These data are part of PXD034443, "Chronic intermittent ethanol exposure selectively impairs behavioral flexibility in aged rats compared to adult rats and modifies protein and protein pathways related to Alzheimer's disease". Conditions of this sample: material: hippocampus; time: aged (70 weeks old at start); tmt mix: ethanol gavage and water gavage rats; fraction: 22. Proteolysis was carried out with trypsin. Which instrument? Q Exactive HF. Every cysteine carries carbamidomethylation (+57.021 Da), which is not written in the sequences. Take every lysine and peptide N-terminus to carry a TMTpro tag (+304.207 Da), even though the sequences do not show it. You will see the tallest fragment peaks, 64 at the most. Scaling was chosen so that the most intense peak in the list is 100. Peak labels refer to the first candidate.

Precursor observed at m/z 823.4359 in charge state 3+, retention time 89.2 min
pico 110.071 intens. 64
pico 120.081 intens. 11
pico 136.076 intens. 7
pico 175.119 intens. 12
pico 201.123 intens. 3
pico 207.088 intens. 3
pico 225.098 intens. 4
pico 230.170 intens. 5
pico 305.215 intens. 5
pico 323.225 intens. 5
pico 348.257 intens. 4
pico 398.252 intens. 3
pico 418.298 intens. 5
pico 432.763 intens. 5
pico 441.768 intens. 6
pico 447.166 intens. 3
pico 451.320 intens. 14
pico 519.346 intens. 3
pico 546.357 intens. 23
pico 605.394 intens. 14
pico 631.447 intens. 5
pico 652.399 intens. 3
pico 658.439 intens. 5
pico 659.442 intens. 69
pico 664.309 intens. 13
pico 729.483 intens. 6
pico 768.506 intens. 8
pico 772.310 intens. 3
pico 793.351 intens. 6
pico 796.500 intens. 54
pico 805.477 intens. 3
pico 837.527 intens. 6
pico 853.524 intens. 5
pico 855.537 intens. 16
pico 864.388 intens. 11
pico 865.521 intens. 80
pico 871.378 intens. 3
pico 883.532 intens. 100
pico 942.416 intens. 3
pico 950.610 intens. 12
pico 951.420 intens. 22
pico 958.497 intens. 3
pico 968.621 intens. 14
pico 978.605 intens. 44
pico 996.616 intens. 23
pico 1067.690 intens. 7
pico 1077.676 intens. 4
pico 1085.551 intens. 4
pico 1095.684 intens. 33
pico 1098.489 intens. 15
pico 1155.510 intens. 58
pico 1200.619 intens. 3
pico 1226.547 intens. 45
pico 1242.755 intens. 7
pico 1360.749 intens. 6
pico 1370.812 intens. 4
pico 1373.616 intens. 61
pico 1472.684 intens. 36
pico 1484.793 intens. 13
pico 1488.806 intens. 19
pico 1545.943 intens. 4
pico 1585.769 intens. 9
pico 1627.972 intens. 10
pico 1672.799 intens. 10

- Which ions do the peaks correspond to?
  imm(H): 110.071
imm(F): 120.081
y1: 175.119
int SI: 201.123
int HS-H2O: 207.088
int HS: 225.098
tag ion: 305.215
b1: 418.298
y3-NH3: 447.166
b3: 546.357
a4: 631.447
b4: 659.442
y5: 664.309
a5: 768.506
y6: 793.351
b5: 796.500
a6: 855.537
y7: 864.388
b6-H2O: 865.521
b6: 883.532
y8: 951.420
a7: 968.621
b7-H2O: 978.605
b7: 996.616
a8: 1067.690
b8-H2O: 1077.676
b8: 1095.684
y9: 1098.489
y10: 1155.510
y11: 1226.547
b9: 1242.755
b11: 1370.812
y12: 1373.616
y13: 1472.684
y14: 1585.769
y15: 1672.799

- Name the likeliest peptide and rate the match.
  LGALHSIVFAGFSAESLCER
Estimated probability: 0.99